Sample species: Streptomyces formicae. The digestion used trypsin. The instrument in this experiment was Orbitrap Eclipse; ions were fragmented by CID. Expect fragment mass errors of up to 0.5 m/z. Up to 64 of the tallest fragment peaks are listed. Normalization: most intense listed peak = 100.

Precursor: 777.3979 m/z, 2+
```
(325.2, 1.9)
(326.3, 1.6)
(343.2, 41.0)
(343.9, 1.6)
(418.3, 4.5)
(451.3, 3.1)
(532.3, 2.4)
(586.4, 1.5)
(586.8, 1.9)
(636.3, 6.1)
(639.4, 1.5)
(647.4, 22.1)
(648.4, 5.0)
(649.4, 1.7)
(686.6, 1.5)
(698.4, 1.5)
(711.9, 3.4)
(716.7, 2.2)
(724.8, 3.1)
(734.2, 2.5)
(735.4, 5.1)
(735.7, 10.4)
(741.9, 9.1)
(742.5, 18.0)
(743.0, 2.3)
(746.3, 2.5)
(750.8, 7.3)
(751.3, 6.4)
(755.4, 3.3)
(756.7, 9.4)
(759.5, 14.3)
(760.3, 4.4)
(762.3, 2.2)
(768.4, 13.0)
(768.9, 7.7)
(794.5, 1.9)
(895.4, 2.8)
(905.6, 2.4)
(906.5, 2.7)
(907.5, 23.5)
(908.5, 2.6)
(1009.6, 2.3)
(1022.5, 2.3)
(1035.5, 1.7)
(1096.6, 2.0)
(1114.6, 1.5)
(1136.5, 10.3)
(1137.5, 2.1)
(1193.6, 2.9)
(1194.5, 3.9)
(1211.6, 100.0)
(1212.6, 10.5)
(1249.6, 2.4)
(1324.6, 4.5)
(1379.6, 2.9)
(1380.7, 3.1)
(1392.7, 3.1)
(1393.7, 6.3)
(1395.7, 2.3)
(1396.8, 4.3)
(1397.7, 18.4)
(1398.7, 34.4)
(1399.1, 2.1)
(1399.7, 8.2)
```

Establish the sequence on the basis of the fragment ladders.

The uncharged mass of the precursor at m/z 777.3979 (2+) is 1552.781 Da.

y series read C-terminus first; origin at water plus a proton (19.018):
y 343.2: +324.2 = residues left unassigned
y 907.5: +564.3 = residues left unassigned
y 1022.5: +115.0 = D
y 1136.5: +114.0 = N
Between the last y ion and the whole peptide (MH+): 417.3 = L/I with the terminal +304.21

We read the b series from the N-terminus, starting from a proton (1.007):
b1 418.3: +417.3 = L/I with the terminal +304.21
b2 532.3: +114.0 = N
b3 647.4: +115.1 = D
b4 794.5: +147.1 = F
b5 895.4: +100.9 = T
b6 1009.6: +114.2 = N
b7 1096.6: +87.0 = S
b8 1211.6: +115.0 = D
b10 1379.6: +168.0 = a gap that may be A + P (this step gives no order)
Interval from the last b ion to the full peptide (MH+ less H2O): 156.2 = R

Reading, N- to C-terminus: [TMTpro]-LNDFTNSD[168.0 Da]R (unresolved stretches are given as masses). L stands for leucine or isoleucine, which have the same mass.

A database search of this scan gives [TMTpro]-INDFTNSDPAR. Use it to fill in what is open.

PA accounts for the 168.0 gap (calc. 168.090).
Calculated mass 1552.781 Da; observed 1552.781 Da.

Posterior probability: 99%
What each peak is: 343.2 -> y3, 907.5 -> y8, 1022.5 -> y9, 1136.5 -> y10, 418.3 -> b1, 532.3 -> b2, 647.4 -> b3, 794.5 -> b4, 895.4 -> b5, 1009.6 -> b6, 1096.6 -> b7, 1211.6 -> b8, 1379.6 -> b10, 325.2 -> y3-18, 1193.6 -> b8-18, 1194.5 -> b8-17, 768.4 -> precursor-18^2, 648.4 -> b3+i, 908.5 -> y8+i, 1137.5 -> y10+i, 1212.6 -> b8+i, 1380.7 -> b10+i